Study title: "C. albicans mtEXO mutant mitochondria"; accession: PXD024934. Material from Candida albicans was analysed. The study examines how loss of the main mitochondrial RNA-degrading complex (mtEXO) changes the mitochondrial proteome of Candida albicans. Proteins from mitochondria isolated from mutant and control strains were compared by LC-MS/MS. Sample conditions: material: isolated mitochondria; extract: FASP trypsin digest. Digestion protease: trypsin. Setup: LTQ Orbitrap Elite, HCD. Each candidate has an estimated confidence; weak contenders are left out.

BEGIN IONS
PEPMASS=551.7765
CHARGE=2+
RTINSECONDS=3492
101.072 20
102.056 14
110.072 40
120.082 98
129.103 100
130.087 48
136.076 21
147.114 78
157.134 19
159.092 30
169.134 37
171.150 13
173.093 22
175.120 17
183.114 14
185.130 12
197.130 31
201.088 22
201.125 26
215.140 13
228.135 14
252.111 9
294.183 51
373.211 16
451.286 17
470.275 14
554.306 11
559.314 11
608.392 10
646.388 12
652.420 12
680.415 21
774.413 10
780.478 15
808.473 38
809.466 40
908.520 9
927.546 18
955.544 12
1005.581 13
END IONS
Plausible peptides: {"EVWEVSPEK": 0.90}
Modifications: none
Chemical formula: C50H75N11O17
Precursor mass error: +3.8 ppm
Share of listed intensity explained: 31%
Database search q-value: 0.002
Order not shown by the fragments: E1-E4, V5-S6, P7-E8
Labelled peaks: a1 (102.056); y1-H2O (129.103); y1-NH3 (130.087); y1 (147.114); Imm-W (159.092); a2 (201.125); y3 (373.211); y5 (559.314)